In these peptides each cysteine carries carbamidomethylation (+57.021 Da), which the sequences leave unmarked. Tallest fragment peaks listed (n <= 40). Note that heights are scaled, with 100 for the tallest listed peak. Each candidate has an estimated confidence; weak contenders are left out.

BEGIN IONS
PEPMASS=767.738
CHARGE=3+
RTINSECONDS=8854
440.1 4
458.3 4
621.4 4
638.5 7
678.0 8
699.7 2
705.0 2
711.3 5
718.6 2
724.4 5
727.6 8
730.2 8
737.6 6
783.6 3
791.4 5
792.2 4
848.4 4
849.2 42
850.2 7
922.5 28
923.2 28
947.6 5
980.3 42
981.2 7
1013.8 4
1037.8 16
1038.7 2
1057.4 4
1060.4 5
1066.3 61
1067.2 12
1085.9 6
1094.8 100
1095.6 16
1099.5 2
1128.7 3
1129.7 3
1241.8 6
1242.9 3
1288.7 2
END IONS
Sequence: LGGDDFDQVIIDYLVAEFK[Label:13C(6)15N(2)]K[Label:13C(6)15N(2)]
Est. probability: 99%
Formula: C94[13C]12H161N19[15N]4O33; Monoisotopic mass: 2300.1911 Da; Intensity explained: 75%; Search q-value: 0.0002; From protein: Chaperone protein DnaK (dnaK, A6QHC3); Neutral mass: 2300.192 Da; Order not fixed by the main ion series: D7-Q8, Y13-L14, A16-K20
Ions assigned: 1094.8 is y19^2, 1066.3 is y18^2, 849.2 is y14^2, 980.3 is y16^2, 922.5 is y15^2, 1037.8 is y17^2, 730.2 is y19^3, 727.6 is y12^2, 678.0 is y11^2, 638.5 is y5, 737.6 is y6, 1241.8 is y10, 947.6 is b9, 1060.4 is b10, 848.4 is b8, 458.3 is b5, 1013.8 is y8, 1242.9 is y10 13C, 1128.7 is y9, 1129.7 is y9 13C, 1288.7 is b12

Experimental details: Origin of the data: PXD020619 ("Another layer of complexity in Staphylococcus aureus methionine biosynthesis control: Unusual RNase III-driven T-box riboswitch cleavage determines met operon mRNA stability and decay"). Sample organism: Staphylococcus aureus subsp. aureus str. Newman. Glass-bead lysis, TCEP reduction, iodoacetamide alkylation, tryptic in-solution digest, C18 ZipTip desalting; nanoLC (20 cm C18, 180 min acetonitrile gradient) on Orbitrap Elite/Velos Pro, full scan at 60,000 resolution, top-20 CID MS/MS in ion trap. The proteins had been digested by trypsin. Fragmented by CID. Fragment tolerance: 0.5 m/z.